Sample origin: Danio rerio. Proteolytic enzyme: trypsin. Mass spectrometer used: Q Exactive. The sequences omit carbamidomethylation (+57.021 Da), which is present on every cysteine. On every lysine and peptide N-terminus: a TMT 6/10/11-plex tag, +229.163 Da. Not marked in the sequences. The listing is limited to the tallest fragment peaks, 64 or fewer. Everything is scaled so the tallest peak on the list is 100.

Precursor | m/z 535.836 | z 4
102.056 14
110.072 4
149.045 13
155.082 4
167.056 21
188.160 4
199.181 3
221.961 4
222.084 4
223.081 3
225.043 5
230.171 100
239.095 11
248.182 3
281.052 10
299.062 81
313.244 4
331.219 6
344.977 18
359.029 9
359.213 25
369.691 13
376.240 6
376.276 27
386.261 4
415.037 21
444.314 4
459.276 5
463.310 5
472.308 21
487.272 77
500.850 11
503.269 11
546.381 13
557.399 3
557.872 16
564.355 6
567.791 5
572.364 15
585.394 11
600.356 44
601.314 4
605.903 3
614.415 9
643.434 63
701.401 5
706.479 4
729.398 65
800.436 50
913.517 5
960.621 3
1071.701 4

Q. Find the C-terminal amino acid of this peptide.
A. Lysine, i.e. K.

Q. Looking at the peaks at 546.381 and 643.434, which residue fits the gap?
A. Taking the difference yields 97.053, in agreement with proline (P), residue mass 97.053.

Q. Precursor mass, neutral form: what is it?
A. It is 2139.315 Da, since (m/z − 1.00728) × 4 gives that value.

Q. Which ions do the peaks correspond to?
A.
  376.276 y1
  546.381 y3
  643.434 y4
  500.850 y5++
  557.872 y6++
  614.415 y7++
  706.479 y9++
  359.213 b1
  487.272 b2
  600.356 b3
  729.398 b4
  800.436 b5
  913.517 b6
  605.903 y7-NH3++
  331.219 a1
  459.276 a2
  572.364 a3
  701.401 a4
  155.082 int PG
  444.314 int NK-CO
  472.308 int NK
  585.394 int LNK
  102.056 E immonium
  230.171 tag ion

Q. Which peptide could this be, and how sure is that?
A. EQIEAILNKPGLK (prob. 99%)

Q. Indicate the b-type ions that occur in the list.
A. b1, b2, b3, b4, b5 and b6.

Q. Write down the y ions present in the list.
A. y1, y3, y4, y5, y6, y7 and y9.

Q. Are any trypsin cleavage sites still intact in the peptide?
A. Count: 0.

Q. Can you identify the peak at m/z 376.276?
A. m/z 376.276 represents y1, namely the last residue (K), charge 1+.